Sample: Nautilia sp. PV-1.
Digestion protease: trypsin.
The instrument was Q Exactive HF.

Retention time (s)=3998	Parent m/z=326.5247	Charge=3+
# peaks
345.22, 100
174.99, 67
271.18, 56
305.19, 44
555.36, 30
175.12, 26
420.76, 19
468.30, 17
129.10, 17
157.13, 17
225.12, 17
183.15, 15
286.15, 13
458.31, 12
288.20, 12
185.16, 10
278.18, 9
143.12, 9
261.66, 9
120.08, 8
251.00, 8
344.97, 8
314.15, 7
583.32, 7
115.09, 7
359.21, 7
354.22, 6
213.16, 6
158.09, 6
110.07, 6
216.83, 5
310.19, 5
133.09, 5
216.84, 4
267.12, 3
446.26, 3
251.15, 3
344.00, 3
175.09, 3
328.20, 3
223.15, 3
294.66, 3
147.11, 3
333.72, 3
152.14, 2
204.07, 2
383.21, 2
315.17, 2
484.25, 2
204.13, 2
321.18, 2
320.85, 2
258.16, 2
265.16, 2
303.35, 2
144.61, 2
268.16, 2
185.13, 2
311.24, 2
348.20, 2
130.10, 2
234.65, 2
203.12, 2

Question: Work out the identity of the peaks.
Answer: 175.12 [y1], 288.20 [y2], 144.61 [y2^2], 345.22 [y3], 458.31 [y4], 555.36 [y5], 278.18 [y5^2], 158.09 [y1-17], 271.18 [y2-17], 328.20 [y3-17], 333.72 [y6-17^2], 359.21 [b3-64], 267.12 [a2], 305.19 [precursor-64^3], 320.85 [precursor-17^3], 268.16 [int PIG], 120.08 [immonium F], 321.18 [precursor-17^3 13C]

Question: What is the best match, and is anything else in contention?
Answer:
* M(+15.99)FKPIGLR, secure

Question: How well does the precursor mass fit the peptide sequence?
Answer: m/z (calc) = 326.5249; error = -0.5 ppm.

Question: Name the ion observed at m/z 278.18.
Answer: It is y5^2 at m/z 278.18: the last 5 residues (PIGLR), charge 2+.